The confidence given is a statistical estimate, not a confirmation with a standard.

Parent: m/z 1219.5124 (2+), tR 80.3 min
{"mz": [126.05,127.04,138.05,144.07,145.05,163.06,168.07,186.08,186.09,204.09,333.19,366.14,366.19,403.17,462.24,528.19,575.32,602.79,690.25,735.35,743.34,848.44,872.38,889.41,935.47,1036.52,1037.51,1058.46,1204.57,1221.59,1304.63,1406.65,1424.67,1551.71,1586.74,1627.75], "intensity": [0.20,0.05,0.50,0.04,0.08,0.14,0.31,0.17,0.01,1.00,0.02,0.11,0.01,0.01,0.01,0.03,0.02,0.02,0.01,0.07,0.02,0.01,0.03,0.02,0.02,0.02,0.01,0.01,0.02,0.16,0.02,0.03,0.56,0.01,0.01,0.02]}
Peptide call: AN[Glycan:HexNAc2Hex5]TSIC[Carbamidomethyl]LEWK, 0.90
Modifications: an N-glycan of composition HexNAc2Hex5 on N2 and carbamidomethylation on C6; Chemical formula: C99H160N16O52S; Share of listed intensity explained: 84%; Order taken from the database: A1-N2, W9-K10
Peak identities: y2 333.19, y3 462.24, y4 575.32, y5 735.35, y6 848.44, y7 935.47, y8 1036.52, b8 889.41, b7-NH3 743.34, b8-NH3 872.38, b9-NH3 1058.46, HexNAc fragment 138.05, HexNAc fragment 144.07, HexNAc-2H2O 168.07, HexNAc-H2O 186.08, HexNAc 204.09, HexHexNAc 366.14, Hex2HexNAc 528.19, Y0 1221.59, Y1 1424.67, Y2 1627.75, int. C[Carbamidomethyl]LE 403.17

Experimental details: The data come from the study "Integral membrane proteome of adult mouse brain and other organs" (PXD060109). Sample from Mus musculus. Conditions of this sample: genotype: wild type; material: spleen; extract: integral membrane fraction (carbonate-extracted); time: adult. Proteins were proteolysed with trypsin.